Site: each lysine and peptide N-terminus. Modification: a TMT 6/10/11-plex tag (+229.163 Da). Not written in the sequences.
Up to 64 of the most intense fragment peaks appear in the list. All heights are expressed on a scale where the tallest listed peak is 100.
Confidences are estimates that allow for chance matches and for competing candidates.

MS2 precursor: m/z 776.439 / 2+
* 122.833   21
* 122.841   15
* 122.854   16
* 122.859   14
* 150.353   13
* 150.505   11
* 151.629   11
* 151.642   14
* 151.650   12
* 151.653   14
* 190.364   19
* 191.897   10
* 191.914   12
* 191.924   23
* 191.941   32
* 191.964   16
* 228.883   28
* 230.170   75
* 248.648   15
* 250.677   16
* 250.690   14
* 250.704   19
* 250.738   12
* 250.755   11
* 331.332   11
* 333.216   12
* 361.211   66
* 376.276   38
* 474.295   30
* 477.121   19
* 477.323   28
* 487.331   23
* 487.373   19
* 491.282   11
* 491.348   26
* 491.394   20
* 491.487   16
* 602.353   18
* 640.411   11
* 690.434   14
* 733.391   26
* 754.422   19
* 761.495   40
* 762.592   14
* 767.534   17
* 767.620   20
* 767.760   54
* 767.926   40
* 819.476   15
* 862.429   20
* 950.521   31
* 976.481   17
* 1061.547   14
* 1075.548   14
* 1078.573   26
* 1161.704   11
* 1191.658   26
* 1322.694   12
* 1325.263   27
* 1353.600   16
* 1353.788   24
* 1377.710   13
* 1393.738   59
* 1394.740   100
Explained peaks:
376.276	y1
477.323	y2
690.434	y4
819.476	y5
950.521	y6
1078.573	y7
1191.658	y8
361.211	b1
474.295	b2
602.353	b3
733.391	b4
862.429	b5
976.481	b6
1075.548	b7
1061.547	y7-17
333.216	a1
767.926	precursor-17^2+
230.170	intact tag
Rank 1: MIQMENVTK - 99%
Mods: only the fixed ones
Elemental formula: C61[13C]8H120N14[15N]2O19S2
Protein: Cell division ATP-binding protein FtsE (ftsE, A0A2A5L6V2)
Organism: Lacticaseibacillus rhamnosus
Measured neutral mass: 1550.863 Da
Order not fixed by the main ion series: none

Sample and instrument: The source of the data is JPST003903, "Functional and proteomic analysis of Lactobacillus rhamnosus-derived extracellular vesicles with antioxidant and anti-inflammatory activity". The analysed material came from Lacticaseibacillus rhamnosus. Vesicles lysed in 8 M urea, reduced with DTT, alkylated with iodoacetamide, trypsin digested, C18 desalted, TMT 6-plex labelled and pooled; nano-LC on PepMap C18 50 cm, 180 min gradient, Orbitrap Exploris 480. Sample details: strain: BS-Pro-8 (KCTC 15876BP); material: bacterial vesicles (extracellular vesicles and cell-derived vesicles, pooled); method: TMT 6-plex, nano-LC C18, Orbitrap Exploris 480; tmt channels: extracellular vesicles and cell-derived vesicles. Peptides were produced with trypsin as the protease. Fragmentation was carried out by HCD.